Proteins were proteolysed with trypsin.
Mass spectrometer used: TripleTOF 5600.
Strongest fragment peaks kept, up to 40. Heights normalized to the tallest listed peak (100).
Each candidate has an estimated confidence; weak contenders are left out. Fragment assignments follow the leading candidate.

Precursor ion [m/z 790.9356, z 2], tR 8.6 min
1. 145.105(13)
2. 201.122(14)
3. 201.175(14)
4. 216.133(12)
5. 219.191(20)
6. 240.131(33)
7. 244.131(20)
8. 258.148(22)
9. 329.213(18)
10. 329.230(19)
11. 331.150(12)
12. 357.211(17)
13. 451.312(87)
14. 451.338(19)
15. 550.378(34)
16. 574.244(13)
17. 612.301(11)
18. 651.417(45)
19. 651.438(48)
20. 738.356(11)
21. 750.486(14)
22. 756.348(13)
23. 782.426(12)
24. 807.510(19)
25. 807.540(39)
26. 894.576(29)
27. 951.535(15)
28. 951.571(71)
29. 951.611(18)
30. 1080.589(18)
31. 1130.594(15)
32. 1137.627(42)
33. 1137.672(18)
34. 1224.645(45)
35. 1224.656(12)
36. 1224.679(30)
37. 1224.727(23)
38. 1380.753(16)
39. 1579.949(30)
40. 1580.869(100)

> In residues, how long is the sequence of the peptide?
A total of 14 residues.

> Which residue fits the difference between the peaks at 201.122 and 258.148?
That is a gap of 57.026, so it matches glycine (G) (residue mass 57.021).

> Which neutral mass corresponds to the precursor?
Using (m/z − 1.00728) × 2, the mass is 1579.857 Da.

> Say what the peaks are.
{"451.312": "y1 +K[iTRAQ8plex]", "550.378": "y2 +V", "651.438": "y3 +T", "750.486": "y4 +V", "807.510": "y5 +G", "951.571": "y7 +GS", "1137.627": "y9 +GE", "1224.679": "y10 +S", "1380.753": "y12 +GV", "201.122": "b2 +IS", "258.148": "b3 +G", "357.211": "b4 +V", "240.131": "b3-H2O", "612.301": "b7-H2O", "756.348": "b9-H2O", "329.213": "a4", "782.426": "precursor-NH3++", "1580.869": "precursor"}

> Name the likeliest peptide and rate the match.
ISGVSGEGSGVTVK[iTRAQ8plex]
Est. probability: 0.99

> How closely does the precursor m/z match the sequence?
The calculated value is m/z 790.9435, and the resulting error is -10.0 ppm.

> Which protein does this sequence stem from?
OCEL domain-containing protein (Ahy_A09g046317, A0A445BPG3), residues 2014 to 2027.

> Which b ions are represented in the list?
b2, b3 and b4.

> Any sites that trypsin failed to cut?
No.